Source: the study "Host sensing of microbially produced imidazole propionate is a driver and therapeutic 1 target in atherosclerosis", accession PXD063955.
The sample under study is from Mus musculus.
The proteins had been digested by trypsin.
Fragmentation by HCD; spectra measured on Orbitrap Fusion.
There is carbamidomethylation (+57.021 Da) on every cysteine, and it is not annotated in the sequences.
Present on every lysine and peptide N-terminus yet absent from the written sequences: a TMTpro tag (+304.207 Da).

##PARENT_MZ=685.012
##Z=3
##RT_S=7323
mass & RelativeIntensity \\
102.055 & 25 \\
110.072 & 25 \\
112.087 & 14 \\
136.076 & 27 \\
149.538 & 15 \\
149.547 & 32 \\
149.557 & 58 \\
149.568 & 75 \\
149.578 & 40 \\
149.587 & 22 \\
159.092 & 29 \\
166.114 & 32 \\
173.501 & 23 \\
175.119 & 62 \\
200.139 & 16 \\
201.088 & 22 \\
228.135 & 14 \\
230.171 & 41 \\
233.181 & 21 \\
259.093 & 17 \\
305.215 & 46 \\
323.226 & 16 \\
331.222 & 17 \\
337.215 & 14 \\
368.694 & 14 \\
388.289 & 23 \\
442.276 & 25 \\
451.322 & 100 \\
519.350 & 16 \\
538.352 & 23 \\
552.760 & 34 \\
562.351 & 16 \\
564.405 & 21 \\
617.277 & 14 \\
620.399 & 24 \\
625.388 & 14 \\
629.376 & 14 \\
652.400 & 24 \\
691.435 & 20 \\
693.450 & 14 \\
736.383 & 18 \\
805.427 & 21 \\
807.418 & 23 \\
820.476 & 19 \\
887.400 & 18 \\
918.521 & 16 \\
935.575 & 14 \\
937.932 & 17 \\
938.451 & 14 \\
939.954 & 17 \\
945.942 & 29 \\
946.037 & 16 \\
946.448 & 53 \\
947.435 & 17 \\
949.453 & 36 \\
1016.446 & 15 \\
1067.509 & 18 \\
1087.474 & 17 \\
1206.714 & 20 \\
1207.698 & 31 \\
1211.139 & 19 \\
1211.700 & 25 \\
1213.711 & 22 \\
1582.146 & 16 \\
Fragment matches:
  102.06 immonium E
  112.09 immonium R-NH3
  159.09 immonium W
  166.11 y2++
  175.12 y1+
  305.22 cleaved tag
  331.22 y2+
  519.35 b2+
  552.76 y8++
  617.28 y9++
  620.40 b3+
  691.44 b4+
  820.48 b5+
  887.40 y6-NH3+
  939.95 b13++
  1016.45 y7-NH3+
  1087.47 y8-NH3+
Suggested sequence: TLTAEEAEEEWERR
ID confidence: confident, 99%
Modifications: only the fixed ones | Calculated monoisotopic mass: 2052.0085 Da | Backbone bonds with an ion: 7 of 13 | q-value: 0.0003 | From protein: General transcription factor IIF subunit 1 (Gtf2f1, Q3THK3) | Position in protein: 154-167 | Species: Mus musculus | Neutral mass: 2052.014 Da | Order not shown by the fragments: T1-L2, A7-E12